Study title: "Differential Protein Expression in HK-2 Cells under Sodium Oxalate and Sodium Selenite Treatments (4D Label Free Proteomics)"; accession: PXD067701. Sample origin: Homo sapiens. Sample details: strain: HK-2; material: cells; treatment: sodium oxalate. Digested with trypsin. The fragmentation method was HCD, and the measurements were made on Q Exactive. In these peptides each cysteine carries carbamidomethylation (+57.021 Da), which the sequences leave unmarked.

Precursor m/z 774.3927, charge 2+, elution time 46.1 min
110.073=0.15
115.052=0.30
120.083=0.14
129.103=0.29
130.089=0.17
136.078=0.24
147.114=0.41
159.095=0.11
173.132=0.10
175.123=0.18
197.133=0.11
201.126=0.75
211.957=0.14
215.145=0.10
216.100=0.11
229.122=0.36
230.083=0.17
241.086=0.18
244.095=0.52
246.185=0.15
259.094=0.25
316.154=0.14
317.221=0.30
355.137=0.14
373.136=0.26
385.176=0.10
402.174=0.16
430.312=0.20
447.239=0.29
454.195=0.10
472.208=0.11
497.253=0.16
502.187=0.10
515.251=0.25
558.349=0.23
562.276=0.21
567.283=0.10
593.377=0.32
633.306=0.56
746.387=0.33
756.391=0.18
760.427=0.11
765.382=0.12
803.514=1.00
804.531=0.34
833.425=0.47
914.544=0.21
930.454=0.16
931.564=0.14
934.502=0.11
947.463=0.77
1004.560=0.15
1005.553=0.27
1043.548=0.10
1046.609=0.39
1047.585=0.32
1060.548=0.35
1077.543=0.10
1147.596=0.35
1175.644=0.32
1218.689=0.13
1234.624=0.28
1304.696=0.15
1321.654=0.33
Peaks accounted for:
* 147.114 = y1
* 246.185 = y2
* 317.221 = y3
* 430.312 = y4
* 593.377 = y5
* 803.514 = y7
* 931.564 = y8
* 1046.609 = y9
* 1175.644 = y10
* 1304.696 = y11
* 115.052 = b2
* 244.095 = b3
* 373.136 = b4
* 502.187 = b5
* 129.103 = y1-H2O
* 130.089 = y1-NH3
* 914.544 = y8-NH3
* 216.100 = a3
* 765.382 = prec-H2O++
* 136.078 = immonium Y
Best candidate: GGEEEDQPIYLAVK
Assignment confidence: almost certain
Modified residues: none | Chemical formula: C68H106N16O25 | Calculated mass: 1546.7515 Da | Cleavages seen: 11 of 13 | Protein match: Neudesin (NENF, Q9UMX5) | Protein positions: 56-69 | Neutral mass: 1546.771 Da | Specificity: one end was not made by the enzyme